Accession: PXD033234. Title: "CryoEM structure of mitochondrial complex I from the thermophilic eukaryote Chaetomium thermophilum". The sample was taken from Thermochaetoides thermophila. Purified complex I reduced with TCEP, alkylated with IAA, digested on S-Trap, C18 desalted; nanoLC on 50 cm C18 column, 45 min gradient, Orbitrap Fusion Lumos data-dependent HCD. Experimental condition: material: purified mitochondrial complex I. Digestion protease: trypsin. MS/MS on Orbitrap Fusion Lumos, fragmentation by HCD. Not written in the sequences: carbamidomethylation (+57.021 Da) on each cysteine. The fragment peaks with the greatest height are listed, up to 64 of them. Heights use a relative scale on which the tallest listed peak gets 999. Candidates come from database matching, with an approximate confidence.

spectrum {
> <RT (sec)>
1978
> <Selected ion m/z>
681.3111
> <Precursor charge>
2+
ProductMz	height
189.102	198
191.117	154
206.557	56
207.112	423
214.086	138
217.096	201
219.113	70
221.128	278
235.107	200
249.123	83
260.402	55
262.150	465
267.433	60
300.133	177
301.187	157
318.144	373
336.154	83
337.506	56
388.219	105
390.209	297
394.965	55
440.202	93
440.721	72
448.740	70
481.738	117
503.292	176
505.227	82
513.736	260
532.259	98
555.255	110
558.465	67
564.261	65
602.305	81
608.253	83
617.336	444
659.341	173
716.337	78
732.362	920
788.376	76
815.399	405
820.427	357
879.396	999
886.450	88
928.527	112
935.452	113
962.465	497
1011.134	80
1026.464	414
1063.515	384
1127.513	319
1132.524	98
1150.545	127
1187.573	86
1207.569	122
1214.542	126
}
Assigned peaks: 262.150 (y2 +SR), 390.209 (y3 +Q), 503.292 (y4 +L), 617.336 (y5 +N), 732.362 (y6 +D), 879.396 (y7 +M(ox)), 440.202 (y7^2), 1026.464 (y8 +F), 513.736 (y8^2), 1127.513 (y9 +T), 564.261 (y9^2), 1214.542 (y10 +S), 235.107 (b2 +FS), 336.154 (b3 +T), 815.399 (y7-64), 962.465 (y8-64), 481.738 (y8-64^2), 505.227 (y8-17^2), 1063.515 (y9-64), 532.259 (y9-64^2), 555.255 (y9-18^2), 1150.545 (y10-64), 217.096 (b2-18), 318.144 (b3-18), 207.112 (a2), 221.128 (int. TF-28), 249.123 (int. TF)
Best hit: FSTFM(ox)DNLQSR
How sure: secure, 99%
Runners-up: none close
Formula: C58H88N16O20S
Calculated monoisotopic mass: 1360.6082 Da
Explained intensity: 73%
Bonds covered: 9 of 10
From protein: Sensitive to high expression protein 9, mitochondrial (CTHT_0037090, G0S7P7)
Location: 205-215
Organism: Chaetomium thermophilum
Order taken from the database: S10-R11